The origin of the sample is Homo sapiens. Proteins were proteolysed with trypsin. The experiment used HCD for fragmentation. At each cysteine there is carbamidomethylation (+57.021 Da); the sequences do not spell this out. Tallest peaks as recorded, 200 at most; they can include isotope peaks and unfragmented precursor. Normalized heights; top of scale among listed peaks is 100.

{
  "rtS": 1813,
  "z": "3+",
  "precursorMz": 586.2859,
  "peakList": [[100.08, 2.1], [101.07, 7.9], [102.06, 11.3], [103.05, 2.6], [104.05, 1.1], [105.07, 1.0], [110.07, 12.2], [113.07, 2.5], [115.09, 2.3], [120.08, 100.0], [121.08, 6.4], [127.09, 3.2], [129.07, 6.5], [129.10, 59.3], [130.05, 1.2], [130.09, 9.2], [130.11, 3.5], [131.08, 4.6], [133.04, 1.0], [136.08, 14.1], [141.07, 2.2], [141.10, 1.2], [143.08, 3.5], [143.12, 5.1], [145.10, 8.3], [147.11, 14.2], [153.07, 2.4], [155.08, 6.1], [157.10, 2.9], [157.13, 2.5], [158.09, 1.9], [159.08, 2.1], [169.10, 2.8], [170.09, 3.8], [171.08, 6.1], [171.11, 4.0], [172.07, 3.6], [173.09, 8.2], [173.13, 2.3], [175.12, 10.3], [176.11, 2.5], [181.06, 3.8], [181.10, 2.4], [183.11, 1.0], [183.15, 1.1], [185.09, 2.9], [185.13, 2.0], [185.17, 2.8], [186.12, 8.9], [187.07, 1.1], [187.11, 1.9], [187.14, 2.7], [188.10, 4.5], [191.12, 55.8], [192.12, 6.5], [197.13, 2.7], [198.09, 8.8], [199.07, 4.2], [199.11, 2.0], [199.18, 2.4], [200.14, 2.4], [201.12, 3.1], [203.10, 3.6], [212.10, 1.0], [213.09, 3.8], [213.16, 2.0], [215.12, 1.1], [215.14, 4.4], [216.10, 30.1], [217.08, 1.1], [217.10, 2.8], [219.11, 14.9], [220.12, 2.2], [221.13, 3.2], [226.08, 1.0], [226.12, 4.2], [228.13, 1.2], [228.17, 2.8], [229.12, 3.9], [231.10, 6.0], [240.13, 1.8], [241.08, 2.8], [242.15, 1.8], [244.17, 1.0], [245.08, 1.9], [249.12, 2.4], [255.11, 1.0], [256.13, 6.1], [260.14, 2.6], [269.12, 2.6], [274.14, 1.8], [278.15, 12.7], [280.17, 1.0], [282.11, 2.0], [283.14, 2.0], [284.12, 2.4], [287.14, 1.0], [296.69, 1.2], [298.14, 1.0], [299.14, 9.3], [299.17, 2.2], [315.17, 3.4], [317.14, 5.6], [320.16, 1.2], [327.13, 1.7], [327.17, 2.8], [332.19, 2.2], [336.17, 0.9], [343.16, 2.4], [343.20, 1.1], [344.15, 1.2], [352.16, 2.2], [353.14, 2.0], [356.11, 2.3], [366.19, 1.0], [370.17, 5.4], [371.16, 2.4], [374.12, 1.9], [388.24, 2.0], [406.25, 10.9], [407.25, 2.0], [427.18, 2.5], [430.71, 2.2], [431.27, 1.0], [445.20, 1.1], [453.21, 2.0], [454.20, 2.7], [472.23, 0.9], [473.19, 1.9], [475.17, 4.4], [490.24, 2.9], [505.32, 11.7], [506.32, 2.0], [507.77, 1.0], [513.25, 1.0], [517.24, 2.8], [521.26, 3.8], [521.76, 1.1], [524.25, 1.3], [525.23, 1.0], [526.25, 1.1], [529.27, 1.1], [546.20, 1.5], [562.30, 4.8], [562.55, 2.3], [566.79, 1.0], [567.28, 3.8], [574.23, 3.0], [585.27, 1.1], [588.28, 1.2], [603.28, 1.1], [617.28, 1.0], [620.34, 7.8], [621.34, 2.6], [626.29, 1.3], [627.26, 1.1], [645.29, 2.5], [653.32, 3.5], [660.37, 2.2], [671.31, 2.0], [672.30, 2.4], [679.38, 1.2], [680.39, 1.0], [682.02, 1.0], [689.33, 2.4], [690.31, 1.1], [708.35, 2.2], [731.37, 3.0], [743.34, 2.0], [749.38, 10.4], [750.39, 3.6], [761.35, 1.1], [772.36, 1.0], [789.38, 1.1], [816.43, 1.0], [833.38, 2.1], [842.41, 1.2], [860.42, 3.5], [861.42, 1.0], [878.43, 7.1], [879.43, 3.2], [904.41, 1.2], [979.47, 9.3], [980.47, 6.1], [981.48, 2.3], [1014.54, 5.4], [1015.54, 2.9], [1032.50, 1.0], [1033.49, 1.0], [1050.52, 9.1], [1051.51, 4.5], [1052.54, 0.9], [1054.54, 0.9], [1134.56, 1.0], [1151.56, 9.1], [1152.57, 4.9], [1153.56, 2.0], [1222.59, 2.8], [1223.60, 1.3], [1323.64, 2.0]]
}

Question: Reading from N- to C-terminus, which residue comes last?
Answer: Lysine (K).

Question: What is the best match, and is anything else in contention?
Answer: AFTNTATATEEDVKMK (prob. 0.99)

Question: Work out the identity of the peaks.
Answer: 120.08 (imm F), 129.10 (y1-18), 191.12 (a2), 216.10 (internal TN), 219.11 (b2), 147.11 (y1), 278.15 (y2), 505.32 (y4), 102.06 (imm E), 406.25 (y3), 749.38 (y6), 299.14 (internal TNT-18), 979.47 (y8), 130.09 (y1-17), 1151.56 (y10), 1050.52 (y9), 198.09 (internal TN-18), 145.10 (internal TA-28), 173.09 (internal TA), 620.34 (y5), 878.43 (y7), 192.12 (a2 isotope), 121.08 (imm F isotope), 155.08 (internal TA-18), 256.13 (internal TAT-18), 980.47 (y8 isotope), 231.10 (internal TE), 317.14 (internal TNT), 1152.57 (y10 isotope), 188.10 (internal TN-28), 1051.51 (y9 isotope), 475.17 (internal TEED), 213.09 (internal TE-18), 567.28 (y10-18^2), 203.10 (internal TE-28), 750.39 (y6 isotope), 653.32 (y12-18^2), 860.42 (y7-18), 130.11 (y1-18 isotope), 221.13 (internal FT-28), 879.43 (y7 isotope), 731.37 (y6-18), 490.24 (y8^2), 217.10 (internal TN isotope), 517.24 (b5-18), 1222.59 (y11), 228.17 (internal VK), 260.14 (y2-18), 269.12 (internal NTA-18), 249.12 (internal FT), 689.33 (b7-18), 356.11 (internal EED-18), 981.48 (y8 2nd isotope), 430.71 (y7-18^2), 220.12 (b2 isotope), 388.24 (y3-18), 1323.64 (y12), 407.25 (y3 isotope), 1153.56 (y10 2nd isotope), 506.32 (y4 isotope), 245.08 (internal ED), 374.12 (internal EED), 473.19 (internal EEDV), 274.14 (internal TAT), 1223.60 (y11 isotope), 320.16 (b3), 588.28 (b6-18), 603.28 (y11-17^2), 690.31 (b7-17), 104.05 (imm M), 761.35 (b8-17), 217.08 (internal ED-28), 343.20 (internal DVK), 287.14 (internal NTA), 861.42 (y7-18 isotope), 1033.49 (y9-17), 1032.50 (y9-18)

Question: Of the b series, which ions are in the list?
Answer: b2 and b3.

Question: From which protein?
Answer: Sterile alpha motif domain-containing protein 9 (SAMD9, Q5K651), residues 199 to 214.

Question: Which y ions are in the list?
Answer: y1, y2, y3, y4, y5, y6, y7, y8, y9, y10, y11 and y12.

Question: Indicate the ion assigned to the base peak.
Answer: Ion imm F is the peak at m/z 120.08: the immonium ion of phenylalanine.